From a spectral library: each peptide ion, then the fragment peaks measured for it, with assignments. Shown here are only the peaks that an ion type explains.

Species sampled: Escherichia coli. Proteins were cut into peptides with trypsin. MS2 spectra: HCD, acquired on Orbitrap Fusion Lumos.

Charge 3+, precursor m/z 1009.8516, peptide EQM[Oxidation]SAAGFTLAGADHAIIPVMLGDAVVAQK
m/z=240.098; I=140; assignment=b2-H2O
m/z=258.109; I=124; assignment=b2
m/z=346.210; I=148; assignment=y3
m/z=387.135; I=282; assignment=b3-H2O
m/z=445.278; I=121; assignment=y4
m/z=474.168; I=113; assignment=b4-H2O
m/z=545.204; I=252; assignment=b5-H2O
m/z=614.344; I=304; assignment=y12^2
m/z=615.384; I=92; assignment=y6
m/z=616.242; I=188; assignment=b6-H2O
m/z=670.887; I=78; assignment=y13^2
m/z=787.434; I=199; assignment=y8
m/z=835.389; I=82; assignment=b17-H2O^2
m/z=891.930; I=87; assignment=b18-H2O^2
m/z=892.432; I=128; assignment=b18-H2O^2 13C
m/z=900.517; I=87; assignment=y9
m/z=900.936; I=160; assignment=b18^2
m/z=901.438; I=255; assignment=b18^2 13C
m/z=953.020; I=86; assignment=y19^2
m/z=953.522; I=135; assignment=y19^2 13C
m/z=988.540; I=101; assignment=y20^2
m/z=1003.847; I=76; assignment=prec-H2O^3
m/z=1004.180; I=210; assignment=prec-NH3^3
m/z=1031.559; I=134; assignment=y10
m/z=1045.081; I=85; assignment=y21^2
m/z=1095.604; I=132; assignment=y22^2
m/z=1096.106; I=286; assignment=y22^2 13C
m/z=1197.649; I=527; assignment=y24^2
m/z=1227.680; I=999; assignment=y12
m/z=1233.168; I=492; assignment=y25^2
m/z=1233.670; I=850; assignment=y25^2 13C
m/z=1268.688; I=156; assignment=y26^2
m/z=1312.203; I=202; assignment=y27^2
m/z=1340.765; I=203; assignment=y13
m/z=1385.717; I=125; assignment=y28^2
m/z=1453.848; I=86; assignment=y14
m/z=1669.772; I=81; assignment=b17-H2O
m/z=1782.854; I=131; assignment=b18-H2O
Reliability: confident, 99%

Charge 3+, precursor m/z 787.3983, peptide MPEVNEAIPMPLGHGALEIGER
m/z=229.101; I=113; assignment=b2
m/z=315.131; I=111; assignment=internal NEA
m/z=326.172; I=122; assignment=internal PEV
m/z=358.145; I=244; assignment=b3
m/z=361.188; I=104; assignment=y3
m/z=429.218; I=87; assignment=a4
m/z=457.214; I=163; assignment=b4
m/z=474.271; I=117; assignment=y4
m/z=491.262; I=210; assignment=y9^2
m/z=519.772; I=101; assignment=y10^2
m/z=624.841; I=602; assignment=y12^2
m/z=700.300; I=105; assignment=b6
m/z=738.889; I=999; assignment=y14^2
m/z=743.719; I=473; assignment=y21^3
m/z=771.337; I=103; assignment=b7
m/z=795.430; I=233; assignment=y15^2
m/z=830.950; I=230; assignment=y16^2
m/z=844.455; I=267; assignment=y8
m/z=884.422; I=192; assignment=b8
m/z=895.470; I=143; assignment=y17^2
m/z=952.492; I=348; assignment=y18^2
m/z=1002.026; I=203; assignment=y19^2
m/z=1038.536; I=173; assignment=y10
m/z=1066.549; I=132; assignment=y20^2
m/z=1112.516; I=92; assignment=b10
m/z=1248.674; I=297; assignment=y12
m/z=1476.768; I=480; assignment=y14
Reliability: confident, 99%

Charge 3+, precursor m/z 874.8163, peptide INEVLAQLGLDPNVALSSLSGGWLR
m/z=175.119; I=203; assignment=y1
m/z=185.129; I=103; assignment=internal LA
m/z=212.104; I=126; assignment=internal PN
m/z=244.094; I=126; assignment=internal NE
m/z=288.204; I=120; assignment=y2
m/z=357.178; I=245; assignment=b3
m/z=456.248; I=214; assignment=b4
m/z=531.306; I=170; assignment=y4
m/z=569.335; I=143; assignment=b5
m/z=588.328; I=625; assignment=y5
m/z=640.369; I=107; assignment=b6
m/z=675.360; I=961; assignment=y6
m/z=728.902; I=276; assignment=y14^2
m/z=768.428; I=238; assignment=b7
m/z=788.444; I=381; assignment=y7
m/z=871.469; I=150; assignment=y17^2
m/z=881.512; I=393; assignment=b8
m/z=928.010; I=98; assignment=y18^2
m/z=962.509; I=999; assignment=y9
m/z=1051.617; I=304; assignment=b10
m/z=1075.594; I=476; assignment=y10
m/z=1146.632; I=537; assignment=y11
m/z=1166.646; I=291; assignment=b11
m/z=1456.800; I=106; assignment=y14
m/z=1547.853; I=116; assignment=b15
Reliability: confident, 99%

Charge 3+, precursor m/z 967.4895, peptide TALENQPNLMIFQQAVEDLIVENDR
m/z=173.092; I=84; assignment=b2
m/z=175.119; I=135; assignment=y1
m/z=276.135; I=216; assignment=internal FQ
m/z=286.177; I=112; assignment=b3
m/z=290.147; I=86; assignment=y2
m/z=343.162; I=76; assignment=internal VEN
m/z=404.191; I=413; assignment=y3
m/z=415.220; I=164; assignment=b4
m/z=529.263; I=85; assignment=b5
m/z=533.233; I=839; assignment=y4
m/z=632.302; I=999; assignment=y5
m/z=640.295; I=176; assignment=b6-NH3
m/z=657.322; I=500; assignment=b6
m/z=745.386; I=614; assignment=y6
m/z=838.419; I=94; assignment=y14^2
m/z=858.470; I=254; assignment=y7
m/z=973.498; I=529; assignment=y8
m/z=981.502; I=219; assignment=b9
m/z=1095.521; I=120; assignment=b10-NH3
m/z=1102.540; I=900; assignment=y9
m/z=1112.543; I=329; assignment=b10
m/z=1122.574; I=179; assignment=y19^2
m/z=1201.609; I=703; assignment=y10
m/z=1208.604; I=157; assignment=b11-NH3
m/z=1225.627; I=490; assignment=b11
m/z=1272.646; I=410; assignment=y11
m/z=1372.694; I=158; assignment=b12
m/z=1400.705; I=228; assignment=y12
m/z=1500.763; I=111; assignment=b13
m/z=1528.763; I=90; assignment=y13
m/z=1675.830; I=128; assignment=y14
Reliability: confident, 99%

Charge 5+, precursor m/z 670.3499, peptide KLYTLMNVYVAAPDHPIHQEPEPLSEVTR
m/z=201.124; I=108; assignment=internal LS
m/z=229.119; I=87; assignment=internal EV
m/z=235.145; I=162; assignment=internal VY-CO
m/z=242.187; I=101; assignment=b2
m/z=263.140; I=82; assignment=internal VY
m/z=334.177; I=77; assignment=internal YVA
m/z=375.236; I=80; assignment=y3
m/z=401.228; I=127; assignment=y7^2
m/z=432.738; I=127; assignment=b7^2
m/z=482.272; I=217; assignment=b8^2
m/z=514.276; I=76; assignment=y9^2
m/z=563.804; I=111; assignment=b9^2
m/z=591.312; I=427; assignment=y5
m/z=613.339; I=80; assignment=b10^2
m/z=613.840; I=122; assignment=b10^2 13C
m/z=619.383; I=216; assignment=b5
m/z=661.000; I=207; assignment=y17^3
m/z=661.334; I=305; assignment=y17^3 13C
m/z=666.747; I=85; assignment=prec-H2O^5
m/z=666.949; I=168; assignment=prec-NH3^5
m/z=667.148; I=170; assignment=prec-NH3^5 13C
m/z=667.346; I=120; assignment=prec-NH3^5 13C2
m/z=667.550; I=101; assignment=prec-NH3^5 13C3
m/z=684.679; I=135; assignment=y18^3
m/z=708.358; I=762; assignment=y19^3
m/z=711.350; I=58; assignment=y12^2
m/z=711.849; I=76; assignment=y12^2 13C
m/z=741.381; I=579; assignment=y20^3
m/z=750.424; I=121; assignment=b6
m/z=795.736; I=999; assignment=y21^3
m/z=801.450; I=204; assignment=y7
m/z=816.422; I=117; assignment=y14^2
m/z=828.758; I=98; assignment=y22^3
m/z=847.440; I=89; assignment=b7-NH3
m/z=849.764; I=244; assignment=b22^3
m/z=864.468; I=494; assignment=b7
m/z=866.773; I=118; assignment=y23^3
m/z=919.810; I=53; assignment=b24^3
m/z=920.146; I=156; assignment=b24^3 13C
m/z=963.536; I=451; assignment=b8
m/z=990.996; I=193; assignment=y17^2
m/z=1026.518; I=56; assignment=y18^2
m/z=1027.544; I=262; assignment=y9
m/z=1062.034; I=190; assignment=y19^2
m/z=1111.571; I=59; assignment=y20^2
m/z=1126.597; I=93; assignment=b9
Reliability: confident, 99%